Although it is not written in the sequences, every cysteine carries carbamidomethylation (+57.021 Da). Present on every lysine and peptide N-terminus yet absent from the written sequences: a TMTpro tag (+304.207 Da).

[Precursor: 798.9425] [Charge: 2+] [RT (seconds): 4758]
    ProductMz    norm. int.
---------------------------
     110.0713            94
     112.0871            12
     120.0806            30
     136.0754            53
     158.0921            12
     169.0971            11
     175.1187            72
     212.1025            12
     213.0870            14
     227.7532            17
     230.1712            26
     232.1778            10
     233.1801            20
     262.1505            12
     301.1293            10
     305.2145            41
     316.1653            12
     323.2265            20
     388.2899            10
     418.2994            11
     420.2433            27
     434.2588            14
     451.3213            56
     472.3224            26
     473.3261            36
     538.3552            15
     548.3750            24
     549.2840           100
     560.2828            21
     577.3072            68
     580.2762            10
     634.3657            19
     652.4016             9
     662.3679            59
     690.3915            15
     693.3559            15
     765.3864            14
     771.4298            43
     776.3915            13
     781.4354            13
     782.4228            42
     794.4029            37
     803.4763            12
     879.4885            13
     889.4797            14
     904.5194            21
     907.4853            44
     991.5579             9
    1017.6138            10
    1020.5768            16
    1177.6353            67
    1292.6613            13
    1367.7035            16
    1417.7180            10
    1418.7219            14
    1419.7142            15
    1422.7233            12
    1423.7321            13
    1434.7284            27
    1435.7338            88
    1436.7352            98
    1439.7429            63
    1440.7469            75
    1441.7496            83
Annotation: 175.1187 y1 +R, 262.1505 y2 +S, 577.3072 y5 +PAF, 690.3915 y6 +I, 803.4763 y7 +L, 904.5194 y8 +T, 1017.6138 y9 +L, 1177.6353 y10 +C, 420.2433 b1 +D, 580.2762 b2 +C, 693.3559 b3 +L, 794.4029 b4 +T, 907.4853 b5 +L, 1020.5768 b6 +I, 158.0921 y1-NH3, 560.2828 y5-NH3, 776.3915 b4-H2O, 889.4797 b5-H2O, 879.4885 a5, 316.1653 int PAF, 112.0871 imm(R-NH3), 120.0806 imm(F), 305.2145 cleaved tag
Putative peptide: DCLTLIPAFSR 0.99
Theoretical neutral mass: 1595.8666 Da; Share of listed intensity explained: 31%; Bonds covered: 8 of 10; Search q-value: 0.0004; From protein: NADPH-dependent diflavin oxidoreductase 1 (NDOR1, Q9UHB4); Order not shown by the fragments: P7-F9

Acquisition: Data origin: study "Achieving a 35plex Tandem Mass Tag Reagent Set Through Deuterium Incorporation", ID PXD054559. The sample was obtained from Homo sapiens. The study extends TMTpro isobaric tagging to a 35-plex set by adding deuterium-containing reporter variants, normalising non-deuterated and deuterated channels as separate sub-plexes joined by a bridge channel. The approach was applied to compare protein expression between human cell lines and to a cysteine chemoproteomics experiment for compounds binding Pin1 cysteine-113. Recorded for this sample: material: cells. Digested with trypsin. Fragmentation = HCD.